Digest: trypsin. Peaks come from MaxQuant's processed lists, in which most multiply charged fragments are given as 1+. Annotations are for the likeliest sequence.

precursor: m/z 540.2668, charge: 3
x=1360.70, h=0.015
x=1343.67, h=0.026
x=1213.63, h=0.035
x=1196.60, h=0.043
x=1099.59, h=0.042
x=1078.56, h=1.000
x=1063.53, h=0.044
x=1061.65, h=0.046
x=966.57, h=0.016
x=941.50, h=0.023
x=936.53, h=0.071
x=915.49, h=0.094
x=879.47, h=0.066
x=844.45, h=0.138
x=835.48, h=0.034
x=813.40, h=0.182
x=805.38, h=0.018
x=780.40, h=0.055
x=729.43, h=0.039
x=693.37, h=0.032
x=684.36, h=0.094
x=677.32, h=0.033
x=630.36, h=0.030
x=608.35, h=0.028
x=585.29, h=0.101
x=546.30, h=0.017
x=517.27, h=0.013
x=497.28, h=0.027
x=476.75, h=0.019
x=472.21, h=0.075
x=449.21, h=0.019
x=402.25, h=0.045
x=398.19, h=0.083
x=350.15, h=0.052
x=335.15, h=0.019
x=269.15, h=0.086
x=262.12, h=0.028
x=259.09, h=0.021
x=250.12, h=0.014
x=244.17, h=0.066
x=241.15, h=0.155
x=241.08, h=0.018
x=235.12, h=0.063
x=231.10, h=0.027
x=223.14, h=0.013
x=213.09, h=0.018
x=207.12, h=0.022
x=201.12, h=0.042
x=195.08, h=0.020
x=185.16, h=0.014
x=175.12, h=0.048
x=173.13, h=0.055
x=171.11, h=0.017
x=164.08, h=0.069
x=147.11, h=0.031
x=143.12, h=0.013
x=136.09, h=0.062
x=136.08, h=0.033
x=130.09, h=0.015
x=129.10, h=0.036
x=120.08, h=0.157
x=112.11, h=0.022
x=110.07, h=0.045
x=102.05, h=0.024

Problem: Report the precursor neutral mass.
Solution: 1617.779 Da. Working: subtract the proton mass 1.00728 from the m/z, then multiply by 3.

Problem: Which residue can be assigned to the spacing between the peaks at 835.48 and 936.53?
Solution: That is a gap of 101.05, so it matches threonine (T) (residue mass 101.05).

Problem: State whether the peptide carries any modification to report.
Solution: No modification to report.

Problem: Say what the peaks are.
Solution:
a1 102.05
immonium H 110.07
immonium F 120.08
y1-H2O 129.10
y1-NH3 130.09
immonium Y 136.08
y1 147.11
a2 231.10
b2-H2O 241.08
y2 244.17
b2 259.09
y5 608.35
y7 835.48
y8 936.53
y9 1099.59
y10-NH3 1196.60
y10 1213.63
y11-NH3 1343.67
y11 1360.70

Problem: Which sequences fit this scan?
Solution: EEFNYTNIHQVPK
Match confidence: 99%

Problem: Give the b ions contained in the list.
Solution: b2.